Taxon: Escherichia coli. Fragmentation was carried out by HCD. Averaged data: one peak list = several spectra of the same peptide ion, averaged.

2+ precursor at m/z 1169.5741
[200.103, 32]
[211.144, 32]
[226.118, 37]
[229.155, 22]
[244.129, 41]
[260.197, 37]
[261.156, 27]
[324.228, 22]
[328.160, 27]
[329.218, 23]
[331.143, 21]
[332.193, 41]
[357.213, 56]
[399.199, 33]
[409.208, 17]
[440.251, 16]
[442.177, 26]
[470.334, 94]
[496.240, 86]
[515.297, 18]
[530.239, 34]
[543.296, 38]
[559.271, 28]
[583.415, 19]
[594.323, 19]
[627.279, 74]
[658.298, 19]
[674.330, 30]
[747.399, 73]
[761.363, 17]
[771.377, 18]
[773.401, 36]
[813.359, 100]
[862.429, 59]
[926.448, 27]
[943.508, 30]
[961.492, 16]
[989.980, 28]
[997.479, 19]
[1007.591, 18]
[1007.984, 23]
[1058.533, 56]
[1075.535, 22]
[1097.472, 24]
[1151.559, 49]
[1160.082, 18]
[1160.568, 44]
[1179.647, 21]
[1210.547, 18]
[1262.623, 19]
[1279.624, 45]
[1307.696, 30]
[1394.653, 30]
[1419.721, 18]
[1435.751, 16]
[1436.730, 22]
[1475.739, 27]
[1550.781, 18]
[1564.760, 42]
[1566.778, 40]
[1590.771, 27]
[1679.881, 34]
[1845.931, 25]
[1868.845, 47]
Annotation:
  747.399 y8
  862.429 y9
  1058.533 b10
  357.213 b3
  1160.568 precursor-H2O 2+
  244.129 y2-NH3
  332.193 y3
  773.401 b7
  943.508 b9
  559.271 b5
  261.156 y2
  329.218 a3
  1262.623 b12
  961.492 y10
Top candidate: KIDSDTLGLN(+0.98)GFN(+0.98)VN(+0.98)GSGTIANK [very strong]
Elemental formula: C99H160N26O39
Calculated mass: 2337.1336 Da
Intensity explained: 26%
Backbone bonds with an ion: 11 of 22
Order taken from the database: K1-D3, S4-D5, T6-L7, G8-L9, G11-F12, G16-I20, N22-K23